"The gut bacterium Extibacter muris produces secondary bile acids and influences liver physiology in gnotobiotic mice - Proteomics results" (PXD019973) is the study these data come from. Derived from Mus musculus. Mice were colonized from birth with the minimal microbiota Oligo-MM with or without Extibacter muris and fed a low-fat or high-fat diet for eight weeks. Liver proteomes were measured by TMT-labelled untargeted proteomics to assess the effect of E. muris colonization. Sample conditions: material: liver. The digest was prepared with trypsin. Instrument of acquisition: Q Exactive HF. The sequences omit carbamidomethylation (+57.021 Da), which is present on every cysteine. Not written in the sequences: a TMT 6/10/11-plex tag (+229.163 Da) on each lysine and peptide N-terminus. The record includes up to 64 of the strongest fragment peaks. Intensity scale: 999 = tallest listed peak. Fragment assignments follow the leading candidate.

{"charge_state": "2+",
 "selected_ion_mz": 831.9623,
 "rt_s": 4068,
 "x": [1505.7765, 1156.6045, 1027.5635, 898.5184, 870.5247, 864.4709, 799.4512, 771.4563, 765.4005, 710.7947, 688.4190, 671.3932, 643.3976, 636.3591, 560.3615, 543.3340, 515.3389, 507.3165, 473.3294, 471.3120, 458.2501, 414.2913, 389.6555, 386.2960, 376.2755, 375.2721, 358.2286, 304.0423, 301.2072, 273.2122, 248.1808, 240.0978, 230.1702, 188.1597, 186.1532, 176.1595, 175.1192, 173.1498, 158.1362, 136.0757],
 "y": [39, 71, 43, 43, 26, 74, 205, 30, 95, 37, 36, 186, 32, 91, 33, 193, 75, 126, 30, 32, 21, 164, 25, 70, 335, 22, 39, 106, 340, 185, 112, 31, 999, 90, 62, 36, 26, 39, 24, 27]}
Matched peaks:
230.1702	cleaved tag
301.2072	b1
376.2755	y1
799.4512	b5
543.3340	b3
671.3932	b4
273.2122	a1
414.2913	b2
507.3165	y2
765.4005	y4
636.3591	y3
515.3389	a3
864.4709	y5
1156.6045	b8
386.2960	a2
898.5184	b6
1027.5635	b7
643.3976	a4
771.4563	a5
870.5247	a6
Proposed peptide: ALEQQVEEMK (99%)
Mods: only the fixed ones | Calculated monoisotopic mass: 1661.9064 Da | Explained intensity: 80% | Backbone bonds with an ion: 9 of 9 | From protein: Myosin-9 (Myh9, Q8VDD5) | Protein positions: 1529-1538